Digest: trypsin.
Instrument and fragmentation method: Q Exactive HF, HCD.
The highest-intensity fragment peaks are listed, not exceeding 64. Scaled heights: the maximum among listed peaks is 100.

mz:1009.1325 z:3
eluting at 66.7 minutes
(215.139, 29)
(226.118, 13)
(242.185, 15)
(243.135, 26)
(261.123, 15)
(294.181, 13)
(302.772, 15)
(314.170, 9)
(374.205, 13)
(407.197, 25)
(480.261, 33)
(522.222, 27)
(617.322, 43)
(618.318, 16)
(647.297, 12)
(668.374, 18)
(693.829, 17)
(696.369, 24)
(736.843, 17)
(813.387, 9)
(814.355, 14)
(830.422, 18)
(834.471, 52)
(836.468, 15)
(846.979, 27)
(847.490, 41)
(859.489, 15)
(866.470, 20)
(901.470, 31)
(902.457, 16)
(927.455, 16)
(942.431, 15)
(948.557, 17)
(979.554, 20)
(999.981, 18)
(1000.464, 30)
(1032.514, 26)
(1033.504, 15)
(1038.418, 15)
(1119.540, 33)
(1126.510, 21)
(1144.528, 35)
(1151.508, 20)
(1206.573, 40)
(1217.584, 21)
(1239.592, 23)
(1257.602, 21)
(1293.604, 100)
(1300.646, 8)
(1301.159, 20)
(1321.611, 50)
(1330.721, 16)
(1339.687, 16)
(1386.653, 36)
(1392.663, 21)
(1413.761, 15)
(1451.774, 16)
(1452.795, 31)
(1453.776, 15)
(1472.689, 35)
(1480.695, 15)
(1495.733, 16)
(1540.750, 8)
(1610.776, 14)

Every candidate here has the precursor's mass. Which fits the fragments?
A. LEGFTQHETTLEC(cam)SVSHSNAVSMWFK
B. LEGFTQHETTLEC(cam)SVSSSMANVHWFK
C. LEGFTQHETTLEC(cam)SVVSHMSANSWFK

B

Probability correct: 0.99
Fragment ions: 215.139 = a2, 243.135 = b2, 294.181 = y2, 407.197 = b7++, 480.261 = y3, 617.322 = y4, 647.297 = y11++, 693.829 = b12++, 813.387 = b7, 830.422 = y6, 901.470 = y7, 942.431 = b8, 1032.514 = y8, 1119.540 = y9, 1126.510 = b10-H2O, 1144.528 = b10, 1206.573 = y10, 1239.592 = b11-H2O, 1257.602 = b11, 1293.604 = y11, 1386.653 = b12, 1392.663 = y12